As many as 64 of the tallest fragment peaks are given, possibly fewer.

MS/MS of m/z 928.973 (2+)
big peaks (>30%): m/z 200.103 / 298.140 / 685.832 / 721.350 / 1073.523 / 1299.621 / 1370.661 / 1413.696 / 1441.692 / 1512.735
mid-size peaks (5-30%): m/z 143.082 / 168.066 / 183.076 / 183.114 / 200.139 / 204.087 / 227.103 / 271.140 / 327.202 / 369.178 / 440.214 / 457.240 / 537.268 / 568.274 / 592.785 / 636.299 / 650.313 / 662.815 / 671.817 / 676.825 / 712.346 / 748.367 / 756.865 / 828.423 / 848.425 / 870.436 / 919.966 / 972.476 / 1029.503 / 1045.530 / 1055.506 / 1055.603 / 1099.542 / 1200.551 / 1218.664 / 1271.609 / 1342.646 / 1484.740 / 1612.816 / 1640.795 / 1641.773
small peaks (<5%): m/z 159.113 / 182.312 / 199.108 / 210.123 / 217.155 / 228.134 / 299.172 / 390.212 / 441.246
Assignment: VSNEELRGSTPEAAAQVV
Confidence in the match: firm, 99%
Competing matches: none
PTMs: none
Share of listed intensity explained: 79%
Backbone bonds with an ion: 9 of 17
From protein: Elongation factor 1-gamma (Eef1g, Q9D8N0)
Protein positions: 79-96
Protein's organism: Mus musculus
Neutral mass: 1855.931 Da
Explained peaks: internal-AA (143.082), a2 (159.113), internal-TP (199.108), internal-AQ (200.103), internal-QV-28 (200.139), y2 (217.155), internal-PE (227.103), internal-QV (228.134), internal-AAQ (271.140), internal-PEA (298.140), internal-AQV (299.172), y3-18 (327.202), internal-PEAA (369.178), internal-PEAAA (440.214), b10^2 (537.268), internal-PEAAAQ (568.274), b12^2 (650.313), b13-18^2 (676.825), b13^2 (685.832), b14-18^2 (712.346), b14^2 (721.350), b15^2 (756.865), b7 (828.423), b17^2 (870.436), p-18^2 (919.966), b9 (972.476), a10 (1045.530), b10-18 (1055.506), b10 (1073.523), b12 (1299.621), b13 (1370.661), a14 (1413.696), b14 (1441.692), a15 (1484.740), b15 (1512.735), b16 (1640.795)

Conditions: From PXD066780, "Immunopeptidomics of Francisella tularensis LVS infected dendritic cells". Measurement was carried out with no protease digestion. Recorded on Q Exactive.